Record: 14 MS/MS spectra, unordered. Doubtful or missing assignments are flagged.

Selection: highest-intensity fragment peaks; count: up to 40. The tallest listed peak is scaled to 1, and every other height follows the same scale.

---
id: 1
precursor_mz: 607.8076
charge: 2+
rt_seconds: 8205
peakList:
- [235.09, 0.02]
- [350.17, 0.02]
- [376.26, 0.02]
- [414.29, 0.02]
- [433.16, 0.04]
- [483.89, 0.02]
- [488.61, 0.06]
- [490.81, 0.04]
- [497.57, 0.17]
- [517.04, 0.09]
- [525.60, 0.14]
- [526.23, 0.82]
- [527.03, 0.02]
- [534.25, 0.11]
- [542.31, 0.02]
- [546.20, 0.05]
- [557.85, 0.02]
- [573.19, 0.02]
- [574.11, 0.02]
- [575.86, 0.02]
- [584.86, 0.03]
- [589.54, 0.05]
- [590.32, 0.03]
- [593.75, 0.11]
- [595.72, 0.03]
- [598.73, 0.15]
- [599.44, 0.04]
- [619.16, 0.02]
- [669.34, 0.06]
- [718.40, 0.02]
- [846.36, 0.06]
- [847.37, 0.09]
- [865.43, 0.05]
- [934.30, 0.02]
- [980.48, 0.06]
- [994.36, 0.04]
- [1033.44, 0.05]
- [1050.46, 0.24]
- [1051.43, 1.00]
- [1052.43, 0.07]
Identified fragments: 235.09 y2, 350.17 y3, 546.20 y5, 598.73 precursor-18^2+, 669.34 b4, 847.37 b6-18, 865.43 b6, 980.48 b7, 1050.46 b8-17
Top candidate: (tmt)-IDPNPVDSE
Posterior probability: 55%

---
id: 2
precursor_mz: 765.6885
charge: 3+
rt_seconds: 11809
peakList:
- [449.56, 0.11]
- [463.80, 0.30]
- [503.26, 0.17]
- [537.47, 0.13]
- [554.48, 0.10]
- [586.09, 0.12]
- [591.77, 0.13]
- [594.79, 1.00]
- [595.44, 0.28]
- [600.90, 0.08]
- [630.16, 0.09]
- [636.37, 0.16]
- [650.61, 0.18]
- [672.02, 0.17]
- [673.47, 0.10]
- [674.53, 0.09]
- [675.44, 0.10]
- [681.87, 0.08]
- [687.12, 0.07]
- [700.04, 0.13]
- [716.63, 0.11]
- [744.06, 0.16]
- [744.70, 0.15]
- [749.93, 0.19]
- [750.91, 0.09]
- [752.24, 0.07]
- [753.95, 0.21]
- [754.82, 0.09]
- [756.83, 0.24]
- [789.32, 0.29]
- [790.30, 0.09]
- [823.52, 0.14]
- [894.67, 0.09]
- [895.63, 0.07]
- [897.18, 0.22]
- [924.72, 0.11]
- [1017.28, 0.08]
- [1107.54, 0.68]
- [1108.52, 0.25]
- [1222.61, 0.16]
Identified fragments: 463.80 b6^2+, 503.26 y4, 537.47 b7^2+, 554.48 y9^2+, 594.79 b8^2+, 687.12 b10^2+, 753.95 y12^2+, 789.32 b5, 790.30 b5 isotope, 823.52 b12^2+, 897.18 b13^2+, 1107.54 y9, 1108.52 y9 isotope, 1222.61 y10
Top candidate: (tmt)-EAPFN(deam)HFDPSC(cam)LFPAC(cam)R
Posterior probability: 90%
Matched intensity: 54%
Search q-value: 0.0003
Species: Rattus norvegicus

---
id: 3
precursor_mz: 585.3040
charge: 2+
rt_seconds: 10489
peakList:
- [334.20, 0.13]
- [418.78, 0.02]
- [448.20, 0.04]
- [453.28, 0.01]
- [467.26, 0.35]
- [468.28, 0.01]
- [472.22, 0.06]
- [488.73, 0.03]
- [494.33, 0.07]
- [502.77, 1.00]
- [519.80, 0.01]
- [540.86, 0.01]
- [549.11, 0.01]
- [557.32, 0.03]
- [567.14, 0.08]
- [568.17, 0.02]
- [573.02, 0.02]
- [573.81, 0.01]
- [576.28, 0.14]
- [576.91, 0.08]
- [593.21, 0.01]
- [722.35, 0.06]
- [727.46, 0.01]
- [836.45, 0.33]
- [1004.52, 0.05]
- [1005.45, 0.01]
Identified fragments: 334.20 y3, 448.20 y4, 576.28 precursor-18^2+, 722.35 b4, 836.45 b5, 1004.52 b7, 1005.45 b7 isotope
Top candidate: (tmt)-SYLENPAF
Posterior probability: 99%
Matched intensity: 29%
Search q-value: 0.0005
Species: Rattus norvegicus

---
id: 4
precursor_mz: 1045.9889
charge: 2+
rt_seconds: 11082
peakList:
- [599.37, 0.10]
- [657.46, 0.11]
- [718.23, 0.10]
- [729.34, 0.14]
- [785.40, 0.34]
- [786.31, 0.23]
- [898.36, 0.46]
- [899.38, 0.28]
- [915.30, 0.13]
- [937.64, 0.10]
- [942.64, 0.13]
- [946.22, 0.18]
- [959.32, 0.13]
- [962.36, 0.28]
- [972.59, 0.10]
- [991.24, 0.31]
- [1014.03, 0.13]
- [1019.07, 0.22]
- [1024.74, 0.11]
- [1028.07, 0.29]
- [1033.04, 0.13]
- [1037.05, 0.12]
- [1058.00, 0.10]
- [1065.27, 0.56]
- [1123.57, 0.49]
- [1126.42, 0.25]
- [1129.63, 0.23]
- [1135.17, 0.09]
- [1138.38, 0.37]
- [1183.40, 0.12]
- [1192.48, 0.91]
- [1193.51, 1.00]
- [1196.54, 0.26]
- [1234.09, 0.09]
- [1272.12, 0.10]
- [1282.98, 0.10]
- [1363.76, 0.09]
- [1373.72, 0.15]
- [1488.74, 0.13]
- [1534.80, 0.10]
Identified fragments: 718.23 b4, 962.36 b6, 1037.05 precursor-18^2+, 1129.63 y9, 1373.72 y11, 1488.74 y12
Top candidate: (tmt)-EEDDEDLEELEVLER
Posterior probability: 30%

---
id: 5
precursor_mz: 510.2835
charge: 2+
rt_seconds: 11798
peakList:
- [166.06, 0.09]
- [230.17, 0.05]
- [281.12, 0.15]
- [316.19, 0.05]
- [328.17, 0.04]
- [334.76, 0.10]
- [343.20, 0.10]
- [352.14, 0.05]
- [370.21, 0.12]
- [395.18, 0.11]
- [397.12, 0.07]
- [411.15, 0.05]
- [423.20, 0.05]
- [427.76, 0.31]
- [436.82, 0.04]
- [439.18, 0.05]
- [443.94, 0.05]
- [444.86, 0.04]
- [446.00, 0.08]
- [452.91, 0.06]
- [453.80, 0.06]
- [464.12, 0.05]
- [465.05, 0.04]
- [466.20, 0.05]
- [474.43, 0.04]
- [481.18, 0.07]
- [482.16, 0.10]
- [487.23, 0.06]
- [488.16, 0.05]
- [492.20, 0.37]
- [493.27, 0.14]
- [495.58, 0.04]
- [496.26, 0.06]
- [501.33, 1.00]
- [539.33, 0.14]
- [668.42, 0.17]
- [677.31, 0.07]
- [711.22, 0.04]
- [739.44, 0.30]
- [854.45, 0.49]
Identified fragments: 166.06 y1, 281.12 y2, 343.20 b1, 352.14 y3, 481.18 y4, 501.33 precursor-18^2+, 539.33 b3, 668.42 b4, 677.31 y6, 739.44 b5, 854.45 b6
Top candidate: (tmt)-IPVEADF
Posterior probability: 99%
Matched intensity: 52%
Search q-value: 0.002

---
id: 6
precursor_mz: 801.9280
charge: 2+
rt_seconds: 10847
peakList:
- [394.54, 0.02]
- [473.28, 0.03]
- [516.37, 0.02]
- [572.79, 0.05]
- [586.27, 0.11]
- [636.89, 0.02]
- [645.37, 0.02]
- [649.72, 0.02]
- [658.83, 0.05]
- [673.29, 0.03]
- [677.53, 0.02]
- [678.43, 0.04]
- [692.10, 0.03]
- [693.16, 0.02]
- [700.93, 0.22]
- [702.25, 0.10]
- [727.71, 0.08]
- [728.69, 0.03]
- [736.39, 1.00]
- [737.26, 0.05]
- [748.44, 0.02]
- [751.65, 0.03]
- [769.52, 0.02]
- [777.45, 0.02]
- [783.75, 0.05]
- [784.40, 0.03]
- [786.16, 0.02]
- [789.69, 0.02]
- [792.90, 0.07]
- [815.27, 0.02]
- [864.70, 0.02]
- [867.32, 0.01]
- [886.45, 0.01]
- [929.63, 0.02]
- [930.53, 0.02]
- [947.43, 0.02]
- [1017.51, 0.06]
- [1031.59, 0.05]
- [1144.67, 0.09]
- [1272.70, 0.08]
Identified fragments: 473.28 b3, 586.27 b4, 673.29 b5, 792.90 precursor-18^2+, 930.53 y8, 1017.51 y9, 1031.59 b8, 1144.67 b9, 1272.70 b10
Top candidate: (tmt)-SGVISDNELQQAL
Posterior probability: 99%
Matched intensity: 21%
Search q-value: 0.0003

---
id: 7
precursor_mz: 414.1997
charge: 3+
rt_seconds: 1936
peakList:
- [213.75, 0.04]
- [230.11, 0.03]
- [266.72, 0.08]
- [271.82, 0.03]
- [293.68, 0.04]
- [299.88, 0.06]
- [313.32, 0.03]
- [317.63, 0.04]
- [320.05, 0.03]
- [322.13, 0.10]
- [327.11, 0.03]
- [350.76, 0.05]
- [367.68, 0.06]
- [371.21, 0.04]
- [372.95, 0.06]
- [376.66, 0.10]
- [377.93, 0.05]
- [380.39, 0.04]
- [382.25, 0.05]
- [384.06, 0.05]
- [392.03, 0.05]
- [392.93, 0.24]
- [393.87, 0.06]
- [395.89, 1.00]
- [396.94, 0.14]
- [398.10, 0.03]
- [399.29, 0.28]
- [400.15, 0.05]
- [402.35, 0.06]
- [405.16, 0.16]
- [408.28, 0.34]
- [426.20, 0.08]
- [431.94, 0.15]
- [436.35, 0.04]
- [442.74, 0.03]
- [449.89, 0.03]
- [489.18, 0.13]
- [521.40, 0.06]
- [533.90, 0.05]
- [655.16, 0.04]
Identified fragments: 322.13 b5^2+, 376.66 y8^2+, 399.29 b7-18^2+, 405.16 y9^2+, 426.20 y4, 431.94 b2, 489.18 b3, 655.16 y7
Top candidate: (tmt)-N(deam)SGPGGDGGHR
Posterior probability: 95%
Matched intensity: 26%
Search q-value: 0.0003
Species: Rattus norvegicus

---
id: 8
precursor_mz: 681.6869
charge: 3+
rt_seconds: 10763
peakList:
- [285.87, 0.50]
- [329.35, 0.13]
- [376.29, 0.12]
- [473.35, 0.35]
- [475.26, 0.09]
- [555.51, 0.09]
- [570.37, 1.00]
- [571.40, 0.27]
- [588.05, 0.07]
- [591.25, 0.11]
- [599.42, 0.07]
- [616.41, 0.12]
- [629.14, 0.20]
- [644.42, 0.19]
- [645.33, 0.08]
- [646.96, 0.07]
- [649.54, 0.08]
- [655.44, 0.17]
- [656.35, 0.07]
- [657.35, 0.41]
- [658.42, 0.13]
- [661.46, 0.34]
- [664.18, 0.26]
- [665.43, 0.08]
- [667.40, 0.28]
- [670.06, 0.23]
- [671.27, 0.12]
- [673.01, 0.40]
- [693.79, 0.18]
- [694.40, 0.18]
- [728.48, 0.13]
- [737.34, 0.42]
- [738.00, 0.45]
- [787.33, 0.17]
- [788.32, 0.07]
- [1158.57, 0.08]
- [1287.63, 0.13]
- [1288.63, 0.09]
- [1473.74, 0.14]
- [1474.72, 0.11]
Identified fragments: 285.87 y3^2+, 329.35 y4^2+, 376.29 y1, 473.35 y2, 555.51 y8-18^2+, 570.37 y3, 571.40 y3 isotope, 629.14 y9^2+, 644.42 b11^2+, 657.35 y4, 658.42 y4 isotope, 693.79 b12^2+, 728.48 b13-18^2+, 737.34 b13^2+, 787.33 b7, 788.32 b7 isotope, 1158.57 b10, 1287.63 b11, 1288.63 b11 isotope, 1473.74 b13, 1474.72 b13 isotope
Top candidate: TDSPLC(cam)IEEIEVSPPK(tmt)
Posterior probability: 90%
Matched intensity: 60%
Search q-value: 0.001
Species: Rattus norvegicus

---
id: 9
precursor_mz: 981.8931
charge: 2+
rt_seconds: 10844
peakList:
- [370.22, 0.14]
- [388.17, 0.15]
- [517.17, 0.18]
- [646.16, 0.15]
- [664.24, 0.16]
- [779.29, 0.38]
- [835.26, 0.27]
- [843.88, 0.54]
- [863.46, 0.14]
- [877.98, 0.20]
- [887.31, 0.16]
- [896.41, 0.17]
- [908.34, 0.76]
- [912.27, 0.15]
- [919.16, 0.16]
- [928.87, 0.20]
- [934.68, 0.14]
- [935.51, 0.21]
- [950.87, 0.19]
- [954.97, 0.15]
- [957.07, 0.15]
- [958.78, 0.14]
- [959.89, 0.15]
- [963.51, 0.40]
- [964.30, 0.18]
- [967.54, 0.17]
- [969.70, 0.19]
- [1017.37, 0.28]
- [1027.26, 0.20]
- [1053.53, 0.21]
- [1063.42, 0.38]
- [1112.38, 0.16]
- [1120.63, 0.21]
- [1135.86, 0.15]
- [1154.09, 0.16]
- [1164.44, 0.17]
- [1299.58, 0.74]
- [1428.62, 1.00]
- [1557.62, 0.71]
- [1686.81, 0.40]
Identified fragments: 388.17 y3-18, 517.17 y4-18, 646.16 y5-18, 664.24 y5, 1299.58 b9, 1428.62 b10, 1557.62 b11, 1686.81 b12
Top candidate: (tmt)-VFEDDSDDFEEEEE
Posterior probability: 90%
Matched intensity: 32%
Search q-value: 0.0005
Species: Rattus norvegicus

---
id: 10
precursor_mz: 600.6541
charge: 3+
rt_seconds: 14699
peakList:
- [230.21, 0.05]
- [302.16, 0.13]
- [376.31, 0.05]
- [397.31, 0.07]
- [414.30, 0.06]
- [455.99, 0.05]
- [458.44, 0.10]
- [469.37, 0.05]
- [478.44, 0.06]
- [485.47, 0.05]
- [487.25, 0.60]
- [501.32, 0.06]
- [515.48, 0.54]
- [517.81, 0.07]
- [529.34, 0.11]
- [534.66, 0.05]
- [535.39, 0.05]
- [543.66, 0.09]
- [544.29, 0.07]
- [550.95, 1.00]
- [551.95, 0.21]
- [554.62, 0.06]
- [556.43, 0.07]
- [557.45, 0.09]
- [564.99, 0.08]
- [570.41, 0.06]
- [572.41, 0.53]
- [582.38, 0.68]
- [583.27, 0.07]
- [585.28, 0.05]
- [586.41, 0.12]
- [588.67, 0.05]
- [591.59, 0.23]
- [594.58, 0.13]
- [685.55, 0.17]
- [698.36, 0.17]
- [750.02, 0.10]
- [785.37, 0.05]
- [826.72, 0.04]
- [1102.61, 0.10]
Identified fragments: 302.16 y2, 469.37 b6-18^2+, 544.29 y4, 557.45 a3, 585.28 b3, 591.59 b8-18^2+, 594.58 precursor-18^3+, 685.55 b10^2+, 698.36 y6 or b4, 750.02 b11^2+, 1102.61 b7 or y9
Top candidate: (tmt)-NQLLEQFPGIEPW
Posterior probability: 75%

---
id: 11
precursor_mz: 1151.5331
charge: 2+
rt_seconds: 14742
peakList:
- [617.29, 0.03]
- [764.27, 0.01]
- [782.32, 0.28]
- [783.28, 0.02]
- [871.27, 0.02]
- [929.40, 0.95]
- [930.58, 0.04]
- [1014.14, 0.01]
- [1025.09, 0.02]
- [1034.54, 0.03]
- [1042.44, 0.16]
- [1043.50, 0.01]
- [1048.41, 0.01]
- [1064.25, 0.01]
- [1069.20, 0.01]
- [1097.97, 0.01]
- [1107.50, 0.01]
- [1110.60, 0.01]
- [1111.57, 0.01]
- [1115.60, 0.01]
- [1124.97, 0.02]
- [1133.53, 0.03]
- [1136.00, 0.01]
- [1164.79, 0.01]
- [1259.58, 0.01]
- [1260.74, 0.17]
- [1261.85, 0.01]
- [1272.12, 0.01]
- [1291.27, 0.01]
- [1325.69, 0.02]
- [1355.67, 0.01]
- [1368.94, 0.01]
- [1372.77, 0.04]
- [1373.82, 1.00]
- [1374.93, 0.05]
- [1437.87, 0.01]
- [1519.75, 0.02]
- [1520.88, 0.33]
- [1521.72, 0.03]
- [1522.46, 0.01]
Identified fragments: 782.32 y6, 783.28 y6 isotope, 929.40 y7, 930.58 y7 isotope, 1034.54 b8, 1042.44 y8, 1043.50 y8 isotope, 1260.74 b10, 1261.85 b10 isotope, 1373.82 b11, 1374.93 b11 isotope, 1520.88 b12, 1521.72 b12 isotope
Top candidate: (tmt)-TSGTVEDDLIIFPDDC(cam)EF
Posterior probability: 60%

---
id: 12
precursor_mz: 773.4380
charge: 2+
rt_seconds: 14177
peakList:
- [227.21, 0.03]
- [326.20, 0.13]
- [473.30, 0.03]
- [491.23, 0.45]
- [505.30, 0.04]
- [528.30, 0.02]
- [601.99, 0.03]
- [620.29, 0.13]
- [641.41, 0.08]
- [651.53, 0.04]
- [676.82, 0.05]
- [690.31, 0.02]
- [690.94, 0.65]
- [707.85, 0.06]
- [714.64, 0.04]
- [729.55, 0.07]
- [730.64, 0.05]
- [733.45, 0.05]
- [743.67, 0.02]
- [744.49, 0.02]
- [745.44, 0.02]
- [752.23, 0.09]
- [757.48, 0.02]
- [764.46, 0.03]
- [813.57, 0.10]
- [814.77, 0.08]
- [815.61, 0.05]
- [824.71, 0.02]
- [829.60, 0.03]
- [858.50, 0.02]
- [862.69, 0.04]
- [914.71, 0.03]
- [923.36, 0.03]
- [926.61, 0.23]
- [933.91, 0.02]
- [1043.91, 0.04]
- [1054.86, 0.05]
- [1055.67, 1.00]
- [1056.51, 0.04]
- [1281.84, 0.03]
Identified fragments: 473.30 y4-18, 491.23 y4, 620.29 y5, 733.45 y6, 764.46 precursor-18^2+, 813.57 b6, 926.61 b7, 1055.67 b8, 1056.51 b8 isotope, 1281.84 b10
Top candidate: (tmt)-TLQAGLLEPEVF
Posterior probability: 90%
Matched intensity: 53%
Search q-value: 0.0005
Species: Rattus norvegicus

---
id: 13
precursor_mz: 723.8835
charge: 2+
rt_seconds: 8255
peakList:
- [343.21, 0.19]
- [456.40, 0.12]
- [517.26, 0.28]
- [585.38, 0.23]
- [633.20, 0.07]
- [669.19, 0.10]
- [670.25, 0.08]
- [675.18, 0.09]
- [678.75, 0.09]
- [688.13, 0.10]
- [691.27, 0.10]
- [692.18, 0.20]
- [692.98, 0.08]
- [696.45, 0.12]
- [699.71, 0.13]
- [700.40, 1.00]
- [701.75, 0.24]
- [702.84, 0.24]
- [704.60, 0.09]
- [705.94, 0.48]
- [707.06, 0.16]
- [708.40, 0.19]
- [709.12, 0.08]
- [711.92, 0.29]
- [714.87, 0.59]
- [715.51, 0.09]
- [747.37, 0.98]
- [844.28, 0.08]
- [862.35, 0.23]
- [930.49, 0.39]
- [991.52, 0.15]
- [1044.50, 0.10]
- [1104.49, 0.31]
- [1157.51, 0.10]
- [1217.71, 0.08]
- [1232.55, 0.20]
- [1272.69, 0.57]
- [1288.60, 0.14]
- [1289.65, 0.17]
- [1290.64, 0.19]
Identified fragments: 343.21 b1, 456.40 b2, 517.26 y4, 585.38 b3, 700.40 b4, 714.87 precursor-18^2+, 747.37 y6, 844.28 y7-18, 862.35 y7, 930.49 b6, 991.52 y8, 1044.50 b7, 1104.49 y9, 1157.51 b8, 1272.69 b9
Top candidate: (tmt)-LLEDTENLDR
Posterior probability: 99%
Matched intensity: 58%
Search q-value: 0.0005
Species: Rattus norvegicus

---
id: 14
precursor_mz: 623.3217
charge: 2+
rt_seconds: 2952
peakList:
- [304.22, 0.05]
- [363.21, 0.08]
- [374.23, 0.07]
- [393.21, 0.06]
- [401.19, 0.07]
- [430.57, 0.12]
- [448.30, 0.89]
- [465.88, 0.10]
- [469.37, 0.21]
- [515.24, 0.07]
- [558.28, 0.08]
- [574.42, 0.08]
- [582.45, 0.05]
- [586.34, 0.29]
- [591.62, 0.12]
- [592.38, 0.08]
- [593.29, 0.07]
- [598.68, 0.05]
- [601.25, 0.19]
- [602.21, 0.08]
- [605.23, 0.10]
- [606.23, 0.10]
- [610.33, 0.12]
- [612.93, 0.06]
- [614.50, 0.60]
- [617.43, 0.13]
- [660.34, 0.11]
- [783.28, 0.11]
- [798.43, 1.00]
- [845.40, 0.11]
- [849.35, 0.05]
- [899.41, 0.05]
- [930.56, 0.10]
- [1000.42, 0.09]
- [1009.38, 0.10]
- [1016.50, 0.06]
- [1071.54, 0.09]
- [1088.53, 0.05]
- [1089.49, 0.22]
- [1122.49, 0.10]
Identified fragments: 401.19 b2, 448.30 y4, 515.24 b4, 558.28 a5, 586.34 b5, 614.50 precursor-18^2+, 660.34 y6, 798.43 b7, 845.40 y9, 899.41 b8, 1000.42 b9, 1071.54 b10
Top candidate: (tmt)-GNGGAPDTTAR
Posterior probability: 99%
Matched intensity: 56%
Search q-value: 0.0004
Species: Rattus norvegicus

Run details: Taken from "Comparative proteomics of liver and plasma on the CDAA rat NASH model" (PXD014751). This sample is of Rattus norvegicus origin. Sample details: strain: Han Wistar (RjHan:WI); time: 12 weeks on diet; diet: CDAA and CSAA animals mixed in one TMT plex. Enzyme used for proteolysis: trypsin. Setup: Orbitrap Fusion Lumos, CID. Fragment tolerance: 0.5 m/z.